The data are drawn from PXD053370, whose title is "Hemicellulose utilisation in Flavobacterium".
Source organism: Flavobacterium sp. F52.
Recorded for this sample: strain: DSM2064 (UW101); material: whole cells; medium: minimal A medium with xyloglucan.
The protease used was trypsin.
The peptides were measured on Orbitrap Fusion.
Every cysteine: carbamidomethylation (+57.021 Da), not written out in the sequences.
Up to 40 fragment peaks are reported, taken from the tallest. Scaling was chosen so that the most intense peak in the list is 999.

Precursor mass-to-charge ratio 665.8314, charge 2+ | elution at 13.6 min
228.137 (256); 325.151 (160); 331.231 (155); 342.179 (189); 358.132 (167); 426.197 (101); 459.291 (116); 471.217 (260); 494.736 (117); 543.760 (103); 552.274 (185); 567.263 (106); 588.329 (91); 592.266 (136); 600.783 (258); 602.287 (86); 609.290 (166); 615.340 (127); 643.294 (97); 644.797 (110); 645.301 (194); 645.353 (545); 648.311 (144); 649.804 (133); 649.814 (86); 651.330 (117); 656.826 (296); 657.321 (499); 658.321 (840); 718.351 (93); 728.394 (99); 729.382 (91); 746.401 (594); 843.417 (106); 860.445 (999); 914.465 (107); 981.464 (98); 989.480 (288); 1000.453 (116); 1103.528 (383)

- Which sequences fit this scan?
  LNNENTGEQLAK 99%

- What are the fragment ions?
  y8 (860.445), y7 (746.401), y6 (645.353), precursor-NH3^2+ (657.321), y10 (1103.528), precursor-H2O^2+ (656.826), y9 (989.480), b4 (471.217), y11-NH3^2+ (600.783), b2 (228.137), b3 (342.179), y10^2+ (552.274), internal NNE (358.132), y11^2+ (609.290), b3-NH3 (325.151), y3 (331.231), y4 (459.291), b5-H2O (567.263), y8-NH3 (843.417), y10-NH3^2+ (543.760), y7-H2O (728.394), y5 (588.329), y7-NH3 (729.382)